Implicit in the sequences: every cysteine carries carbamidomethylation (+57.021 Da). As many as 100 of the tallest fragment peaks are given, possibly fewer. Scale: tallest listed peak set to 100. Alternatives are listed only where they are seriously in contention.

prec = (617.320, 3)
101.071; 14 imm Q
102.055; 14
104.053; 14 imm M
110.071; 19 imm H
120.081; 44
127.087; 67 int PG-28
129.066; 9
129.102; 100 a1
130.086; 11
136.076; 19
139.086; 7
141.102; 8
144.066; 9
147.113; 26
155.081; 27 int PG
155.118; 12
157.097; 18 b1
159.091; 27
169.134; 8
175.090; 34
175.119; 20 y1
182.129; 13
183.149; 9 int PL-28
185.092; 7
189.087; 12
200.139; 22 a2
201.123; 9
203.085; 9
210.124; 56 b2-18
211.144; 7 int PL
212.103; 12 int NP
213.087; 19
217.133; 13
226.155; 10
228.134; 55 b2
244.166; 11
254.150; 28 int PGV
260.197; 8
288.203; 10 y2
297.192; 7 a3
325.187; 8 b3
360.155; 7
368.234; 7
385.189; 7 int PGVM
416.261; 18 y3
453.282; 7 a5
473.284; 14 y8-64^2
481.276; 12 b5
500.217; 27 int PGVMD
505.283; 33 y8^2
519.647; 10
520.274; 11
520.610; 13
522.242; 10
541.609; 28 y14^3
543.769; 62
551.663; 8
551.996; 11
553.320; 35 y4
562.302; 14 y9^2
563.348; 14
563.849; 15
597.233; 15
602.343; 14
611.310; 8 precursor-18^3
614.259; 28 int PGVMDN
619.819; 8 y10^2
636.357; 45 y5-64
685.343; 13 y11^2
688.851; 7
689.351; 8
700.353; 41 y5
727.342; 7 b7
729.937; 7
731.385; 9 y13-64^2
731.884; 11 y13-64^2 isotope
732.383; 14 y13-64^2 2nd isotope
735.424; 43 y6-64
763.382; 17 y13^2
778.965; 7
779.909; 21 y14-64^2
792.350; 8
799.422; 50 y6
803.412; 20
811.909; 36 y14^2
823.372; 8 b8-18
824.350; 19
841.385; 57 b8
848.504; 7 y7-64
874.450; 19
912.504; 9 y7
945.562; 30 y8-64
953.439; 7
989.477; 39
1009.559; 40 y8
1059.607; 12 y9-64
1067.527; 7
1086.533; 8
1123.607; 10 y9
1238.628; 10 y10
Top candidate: (fo)-KAPGVMDNPLVM(ox)HQLR
ID confidence: 85%
Alternative assignments: other (15%)
Chemical formula: C79H132N24O23S2
Theoretical neutral mass: 1848.9339 Da
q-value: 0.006
Protein: Myosin-6 (MYH6, P13533)
Residues: 681-696
Neutral mass: 1848.938 Da
Order taken from the database: G4-V5

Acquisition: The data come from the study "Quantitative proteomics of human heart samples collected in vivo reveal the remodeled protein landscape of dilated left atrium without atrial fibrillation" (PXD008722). Sample origin: Homo sapiens. Conditions of this sample: material: right atrium biopsy; clinical group: mitral valve regurgitation; fraction: 1. The proteins had been digested by trypsin. Instrument = Q Exactive; fragmentation = HCD.